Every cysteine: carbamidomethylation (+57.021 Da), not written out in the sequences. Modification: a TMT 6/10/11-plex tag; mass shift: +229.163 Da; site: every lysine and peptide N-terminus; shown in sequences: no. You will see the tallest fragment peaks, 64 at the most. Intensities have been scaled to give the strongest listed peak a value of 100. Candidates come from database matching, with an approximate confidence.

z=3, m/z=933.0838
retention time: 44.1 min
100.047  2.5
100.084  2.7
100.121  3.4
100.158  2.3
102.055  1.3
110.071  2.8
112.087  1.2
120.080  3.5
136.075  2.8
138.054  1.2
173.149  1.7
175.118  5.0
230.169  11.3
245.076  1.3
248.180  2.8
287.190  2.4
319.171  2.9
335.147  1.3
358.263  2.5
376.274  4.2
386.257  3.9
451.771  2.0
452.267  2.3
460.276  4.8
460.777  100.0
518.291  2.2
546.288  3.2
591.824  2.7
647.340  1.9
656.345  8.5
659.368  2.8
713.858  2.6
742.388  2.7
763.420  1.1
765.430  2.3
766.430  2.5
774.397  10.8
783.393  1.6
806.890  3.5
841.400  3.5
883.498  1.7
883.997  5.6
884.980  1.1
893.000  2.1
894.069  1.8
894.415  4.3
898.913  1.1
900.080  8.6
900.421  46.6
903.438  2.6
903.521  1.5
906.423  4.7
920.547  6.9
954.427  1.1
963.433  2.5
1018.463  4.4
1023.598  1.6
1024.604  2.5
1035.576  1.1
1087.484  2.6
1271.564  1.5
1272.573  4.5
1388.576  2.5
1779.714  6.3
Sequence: GVCIDEDS[Phospho]GEDEFDPFKGSR [confident]
PTMs: phosphorylation on S8; Calculated monoisotopic mass: 2796.2356 Da; Error: -2.1 ppm; Share of listed intensity explained: 76%; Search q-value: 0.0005; Protein: Double-strand break repair protein (mre11a, A0A8M9QPT3); Location: 677-696
Fragment annotation:
175.118  y1
319.171  y3
920.547  y6
460.777  y6²⁺
1035.576  y7
518.291  y7²⁺
591.824  y8²⁺
656.345  y9²⁺
713.858  y10²⁺
806.890  y12²⁺
287.190  b1
386.257  b2
546.288  b3
659.368  b4
774.397  b5
903.438  b6
1018.463  b7
903.521  y6-NH3
451.771  y6-H2O²⁺
452.267  y6-NH3²⁺
647.340  y9-H2O²⁺
841.400  y13-H3PO4²⁺
898.913  y14-H3PO4²⁺
963.433  y15-H3PO4²⁺
1087.484  b8-H3PO4
1388.576  b11-H3PO4
1779.714  b14-H3PO4
358.263  a2
900.421  precursor-H3PO4³⁺
245.076  internal DE
102.055  E immonium
112.087  R-NH3 immonium
120.080  F immonium
230.169  tag ion

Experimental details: Origin (species): Danio rerio. The study asks how loss of the fatty acid elongase elovl6 rewires lipid and glucose metabolism in zebrafish liver. Livers of wild-type and elovl6 knockout fish (three fish pooled per sample, three samples per genotype) were analysed by transcriptomics, TMT proteomics and TMT phosphoproteomics. These runs are high-pH fractions of one TMT-labelled, phosphopeptide-enriched pool holding both genotypes. Sample conditions: material: liver; extract: IMAC phosphopeptide enrichment; tmt mix: wild type and elovl6 knockout livers. Digestion enzyme: trypsin. Which instrument and fragmentation? Q Exactive Plus and HCD.